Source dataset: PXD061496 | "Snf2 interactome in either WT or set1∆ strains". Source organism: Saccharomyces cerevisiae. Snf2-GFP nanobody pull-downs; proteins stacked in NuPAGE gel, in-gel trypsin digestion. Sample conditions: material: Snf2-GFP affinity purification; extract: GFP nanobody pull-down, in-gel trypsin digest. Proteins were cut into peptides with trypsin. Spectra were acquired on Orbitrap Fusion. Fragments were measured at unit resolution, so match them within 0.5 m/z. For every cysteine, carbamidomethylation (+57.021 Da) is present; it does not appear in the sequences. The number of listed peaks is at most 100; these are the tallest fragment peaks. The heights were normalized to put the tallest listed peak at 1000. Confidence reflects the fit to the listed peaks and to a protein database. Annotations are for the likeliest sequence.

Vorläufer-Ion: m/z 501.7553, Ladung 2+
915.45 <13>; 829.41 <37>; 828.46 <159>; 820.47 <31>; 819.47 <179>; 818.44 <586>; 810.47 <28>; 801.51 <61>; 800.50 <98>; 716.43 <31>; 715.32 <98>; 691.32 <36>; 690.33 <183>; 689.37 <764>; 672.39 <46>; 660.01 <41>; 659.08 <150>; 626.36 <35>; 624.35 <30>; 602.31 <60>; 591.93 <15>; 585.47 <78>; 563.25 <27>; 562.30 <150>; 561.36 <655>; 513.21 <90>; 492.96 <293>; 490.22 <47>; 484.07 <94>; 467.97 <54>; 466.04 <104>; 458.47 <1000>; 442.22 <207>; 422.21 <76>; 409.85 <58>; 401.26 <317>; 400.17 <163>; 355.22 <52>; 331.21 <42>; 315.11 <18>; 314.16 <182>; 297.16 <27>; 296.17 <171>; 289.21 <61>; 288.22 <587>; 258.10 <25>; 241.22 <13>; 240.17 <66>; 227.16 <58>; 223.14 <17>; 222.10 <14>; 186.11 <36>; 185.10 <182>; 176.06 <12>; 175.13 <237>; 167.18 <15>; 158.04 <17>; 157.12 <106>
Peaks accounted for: 175.13: y1, 288.22: y2, 401.26: y3, 561.36: y4, 689.37: y5, 818.44: y6, 409.85: y6^2, 458.47: y7^2, 185.10: b2, 314.16: b3, 442.22: b4, 602.31: b5, 715.32: b6, 828.46: b7, 672.39: y5-NH3, 296.17: b3-H2O, 810.47: b7-H2O, 157.12: a2 or y1-H2O, 800.50: y6-H2O or a7, 492.96: prec-H2O^2, 562.30: y4 M+1, 690.33: y5 M+1, 716.43: b6 M+1, 819.47: y6 M+1, 829.41: b7 M+1
Call: SPEQCILR (0.99)
PTMs: only the fixed ones
Chemical formula: C41H71N13O14S
Precursor error: -0.4 ppm
Intensity explained: 80%
Bonds covered: 7 of 7
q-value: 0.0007
Protein: SWI/SNF complex subunit SWI3 (SWI3, P32591)
Measured neutral mass: 1001.496 Da
Order taken from the database: none